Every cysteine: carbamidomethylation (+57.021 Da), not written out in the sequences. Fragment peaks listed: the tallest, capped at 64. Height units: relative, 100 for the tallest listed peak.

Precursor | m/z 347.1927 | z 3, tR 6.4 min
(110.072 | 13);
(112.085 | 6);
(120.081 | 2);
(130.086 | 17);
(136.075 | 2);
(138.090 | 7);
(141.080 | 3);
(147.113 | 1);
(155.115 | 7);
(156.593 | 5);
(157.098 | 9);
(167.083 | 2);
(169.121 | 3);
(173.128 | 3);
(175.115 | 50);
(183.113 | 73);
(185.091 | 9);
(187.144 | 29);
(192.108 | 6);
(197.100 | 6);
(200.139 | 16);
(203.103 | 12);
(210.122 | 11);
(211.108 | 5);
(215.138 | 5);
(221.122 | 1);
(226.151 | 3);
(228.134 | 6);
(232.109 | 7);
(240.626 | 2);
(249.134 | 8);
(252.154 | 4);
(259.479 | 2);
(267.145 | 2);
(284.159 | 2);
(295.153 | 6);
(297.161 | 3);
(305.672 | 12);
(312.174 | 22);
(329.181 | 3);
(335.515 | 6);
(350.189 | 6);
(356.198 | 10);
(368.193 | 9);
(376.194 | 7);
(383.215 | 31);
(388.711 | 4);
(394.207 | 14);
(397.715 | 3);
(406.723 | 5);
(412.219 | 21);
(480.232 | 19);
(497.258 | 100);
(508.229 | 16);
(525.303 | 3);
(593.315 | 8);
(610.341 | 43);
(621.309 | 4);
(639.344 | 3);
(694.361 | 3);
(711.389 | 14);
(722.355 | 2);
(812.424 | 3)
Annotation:
y2 +HR	312.174
y2++	156.593
y3 +A	383.215
y3++	192.108
y4 +N	497.258
y4++	249.134
y5 +I	610.341
y5++	305.672
y6 +T	711.389
y6++	356.198
y7++ +T	406.723
b2 +QV	228.134
b3 +T	329.181
y2-NH3	295.153
y4-NH3	480.232
y5-NH3	593.315
y5-NH3++	297.161
y6-NH3	694.361
y7-H2O++	397.715
b2-H2O	210.122
b2-NH3	211.108
b4-H2O	412.219
b5-H2O	525.303
b6-H2O	639.344
a2	200.139
int TT-H2O	185.091
int TI-CO	187.144
int TT	203.103
int TI	215.138
immonium H	110.072
Interpretation: QVTTINAHR
Estimated confidence: high
Alternative assignments: none
Modified residues: none
Intensity explained: 60%
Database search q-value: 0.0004
From protein: Pappalysin-1 (PAPPA, Q13219)
Position in protein: 181-189
Protein's organism: Homo sapiens
Neutral mass: 1038.556 Da
Stretches of unproven order: Q1-V2, H8-R9

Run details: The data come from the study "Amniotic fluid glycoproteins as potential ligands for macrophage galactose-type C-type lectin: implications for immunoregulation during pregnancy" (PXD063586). Sampled organism(s): Homo sapiens. Conditions of this sample: material: amniotic fluid. Proteins were proteolysed with trypsin. Source instrument: Orbitrap Exploris 480.